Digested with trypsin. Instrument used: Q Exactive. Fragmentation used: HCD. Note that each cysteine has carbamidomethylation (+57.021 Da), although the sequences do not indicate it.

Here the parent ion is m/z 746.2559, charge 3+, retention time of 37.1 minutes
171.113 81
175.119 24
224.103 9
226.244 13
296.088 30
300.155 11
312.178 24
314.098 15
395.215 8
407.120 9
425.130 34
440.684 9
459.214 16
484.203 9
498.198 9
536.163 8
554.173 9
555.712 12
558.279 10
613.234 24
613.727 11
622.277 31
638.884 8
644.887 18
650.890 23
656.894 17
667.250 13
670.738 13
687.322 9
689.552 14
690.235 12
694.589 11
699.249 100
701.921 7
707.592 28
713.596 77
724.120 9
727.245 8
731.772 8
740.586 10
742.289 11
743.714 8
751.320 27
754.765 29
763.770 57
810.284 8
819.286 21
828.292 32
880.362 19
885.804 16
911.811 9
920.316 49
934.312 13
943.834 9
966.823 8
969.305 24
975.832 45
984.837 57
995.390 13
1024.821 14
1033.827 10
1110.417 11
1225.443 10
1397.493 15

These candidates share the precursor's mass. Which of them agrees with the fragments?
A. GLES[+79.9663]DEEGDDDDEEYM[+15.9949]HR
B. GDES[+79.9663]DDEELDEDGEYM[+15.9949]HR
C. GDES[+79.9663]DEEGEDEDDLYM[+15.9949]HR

It's A: GLES[+79.9663]DEEGDDDDEEYM[+15.9949]HR. b and y ions matched to peaks: 22 for A, 5 for B and 4 for C.

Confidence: 0.99
Peak labels:
171.113 → b2
175.119 → y1
300.155 → b3
312.178 → y2
395.215 → y3-64
440.684 → y6^2
459.214 → y3
484.203 → b5-98
498.198 → y7^2
555.712 → y8^2
558.279 → y4-64
622.277 → y4
667.250 → y11-64^2
670.738 → y10^2
687.322 → y5-64
689.552 → y16^3
699.249 → y11^2
713.596 → precursor-98^3
727.245 → y17^3
731.772 → y12-64^2
740.586 → precursor-17^3
742.289 → b7-98
751.320 → y5
754.765 → y12-18^2
763.770 → y12^2
819.286 → y13-18^2
828.292 → y13^2
880.362 → y6
885.804 → y14^2
920.316 → y15-98^2
969.305 → y15^2
984.837 → y16-98^2
995.390 → y7
1024.821 → y16-18^2
1033.827 → y16^2
1110.417 → y8
1225.443 → y9
1397.493 → y11